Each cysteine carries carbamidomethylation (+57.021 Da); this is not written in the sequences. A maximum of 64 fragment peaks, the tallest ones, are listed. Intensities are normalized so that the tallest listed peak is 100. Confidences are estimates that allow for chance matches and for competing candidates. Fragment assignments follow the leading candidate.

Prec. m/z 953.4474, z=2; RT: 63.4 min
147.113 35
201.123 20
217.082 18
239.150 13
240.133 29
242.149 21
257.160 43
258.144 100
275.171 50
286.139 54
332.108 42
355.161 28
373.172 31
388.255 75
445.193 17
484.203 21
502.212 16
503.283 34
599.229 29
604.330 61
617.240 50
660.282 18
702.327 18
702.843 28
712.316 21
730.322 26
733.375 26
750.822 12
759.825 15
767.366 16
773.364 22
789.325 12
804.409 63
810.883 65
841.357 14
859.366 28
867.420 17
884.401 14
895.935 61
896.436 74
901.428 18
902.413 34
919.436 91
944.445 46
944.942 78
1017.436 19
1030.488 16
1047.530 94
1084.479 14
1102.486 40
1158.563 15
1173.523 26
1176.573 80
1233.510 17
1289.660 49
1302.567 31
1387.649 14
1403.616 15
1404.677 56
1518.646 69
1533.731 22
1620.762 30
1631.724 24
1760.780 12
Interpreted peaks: 147.11 is y1, 275.17 is y2, 388.26 is y3, 503.28 is y4, 604.33 is y5, 733.38 is y6, 804.41 is y7, 919.44 is y8, 1047.53 is y9, 1176.57 is y10, 1289.66 is y11, 1404.68 is y12, 702.84 is y12++, 1533.73 is y13, 767.37 is y13++, 1620.76 is y14, 810.88 is y14++, 867.42 is y15++, 895.94 is y16++, 286.14 is b3, 373.17 is b4, 502.21 is b5, 617.24 is b6, 730.32 is b7, 859.37 is b8, 1102.49 is b10, 1173.52 is b11, 1302.57 is b12, 1403.62 is b13, 1518.65 is b14, 759.83 is b14++, 1631.72 is b15, 257.16 is y2-H2O, 901.43 is y8-H2O, 902.41 is y8-NH3, 1158.56 is y10-H2O, 1387.65 is y12-NH3, 355.16 is b4-H2O, 484.20 is b5-H2O, 599.23 is b6-H2O, 712.32 is b7-H2O, 841.36 is b8-H2O, 1084.48 is b10-H2O, 750.82 is b14-H2O++, 258.14 is a3, 702.33 is a7, 944.45 is precursor-H2O++, 944.94 is precursor-NH3++, 201.12 is int LS, 217.08 is int SE, 242.15 is int LQ, 332.11 is int SED, 445.19 is int LSED, 896.44 is y16++ M+1
Matches:
  DGLSEDLEKDAETDLQK [high, 99%]
Calculated mass: 1904.8851 Da
Precursor mass error: -2.5 ppm
Cleavages seen: 16 of 16
Protein match: Ribosome-recycling factor (frr, D8DZX2)
Measured neutral mass: 1904.880 Da

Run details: The analysed material came from Segatella baroniae B14. Prevotella bryantii B14 was grown anaerobically with or without monensin (ethanol vehicle control) and sampled over 72 h for label-free proteomics. The design compares monensin-treated and control cultures across time points, with triplicate cultures. Experimental condition: strain: B14; material: cells; medium: M2-B. Peptides were generated by digestion with trypsin. Spectra from Q Exactive HF, fragmentation method HCD.